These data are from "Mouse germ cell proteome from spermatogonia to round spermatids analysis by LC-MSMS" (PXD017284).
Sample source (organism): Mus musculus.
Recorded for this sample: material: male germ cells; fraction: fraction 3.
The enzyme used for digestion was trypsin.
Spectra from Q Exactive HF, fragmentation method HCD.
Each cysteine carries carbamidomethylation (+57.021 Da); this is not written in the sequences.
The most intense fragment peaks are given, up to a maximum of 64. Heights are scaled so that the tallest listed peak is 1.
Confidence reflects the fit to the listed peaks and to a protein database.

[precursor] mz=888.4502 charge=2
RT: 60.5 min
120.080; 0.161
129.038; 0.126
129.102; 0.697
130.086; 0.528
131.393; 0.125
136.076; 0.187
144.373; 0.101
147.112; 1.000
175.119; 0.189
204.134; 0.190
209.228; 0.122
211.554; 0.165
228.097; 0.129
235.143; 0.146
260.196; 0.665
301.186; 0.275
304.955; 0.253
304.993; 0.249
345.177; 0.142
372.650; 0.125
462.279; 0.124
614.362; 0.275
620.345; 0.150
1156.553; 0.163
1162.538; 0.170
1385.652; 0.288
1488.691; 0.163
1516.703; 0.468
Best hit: (carb)-TSILRPGGSEDASAMLK - possible, 40%
Measured neutral mass: 1774.886 Da
Identified fragments:
* 129.102 = y1-H2O
* 130.086 = y1-NH3
* 147.112 = y1
* 260.196 = y2
* 345.177 = b3
* 462.279 = y4
* 614.362 = b5
* 620.345 = y6
* 1156.553 = b11
* 1162.538 = y12
* 1385.652 = b14
* 1516.703 = b15